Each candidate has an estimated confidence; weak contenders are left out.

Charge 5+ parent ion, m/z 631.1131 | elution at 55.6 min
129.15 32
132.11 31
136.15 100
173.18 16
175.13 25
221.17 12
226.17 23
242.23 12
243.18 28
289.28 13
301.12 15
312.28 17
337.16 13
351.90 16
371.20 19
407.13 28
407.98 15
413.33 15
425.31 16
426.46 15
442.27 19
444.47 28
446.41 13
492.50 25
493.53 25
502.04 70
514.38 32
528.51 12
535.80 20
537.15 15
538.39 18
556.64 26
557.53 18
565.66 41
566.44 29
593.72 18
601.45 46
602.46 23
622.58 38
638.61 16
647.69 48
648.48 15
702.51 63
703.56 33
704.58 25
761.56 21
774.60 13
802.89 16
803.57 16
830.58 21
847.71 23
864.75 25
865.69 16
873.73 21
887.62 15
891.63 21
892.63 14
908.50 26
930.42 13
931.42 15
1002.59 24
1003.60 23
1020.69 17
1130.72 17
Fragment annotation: 136.15 is imm. Y | 175.13 is y1 | 226.17 is b2-17 | 243.18 is b2 | 312.28 is y2 | 351.90 is y6^2+ | 371.20 is b3 | 413.33 is y3 | 425.31 is b4-17 | 442.27 is b4 | 444.47 is y8^2+ | 502.04 is y9^2+ | 514.38 is y4 | 538.39 is b5-17 | 601.45 is y5 | 602.46 is y5 isotope | 647.69 is y12^2+ | 702.51 is y6 | 703.56 is y6 isotope | 774.60 is b13^2+ | 802.89 is y15^2+ | 830.58 is y7 | 864.75 is b15-18^2+ | 873.73 is b15^2+ | 887.62 is y8 | 930.42 is b16^2+ | 931.42 is y17^2+ | 1002.59 is y9 | 1130.72 is y11
Interpretation: NQQALEMLKPHQEPTLYGAN(+0.98)GQTSTTHR
Confidence: 0.95
Mods: deamidation on N20 | Calculated mass: 3150.5153 Da | Intensity explained: 53% | Backbone bonds with an ion: 17 of 27 | Neutral mass: 3150.529 Da | Order taken from the database: N1-Q2, L5-H11, Q12-E13, P14-T15, G18-A19

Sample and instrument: The proteins had been digested by trypsin. Fragmentation: HCD; instrument: Orbitrap Fusion. Fragment masses are of low resolution, good to about 0.5 m/z.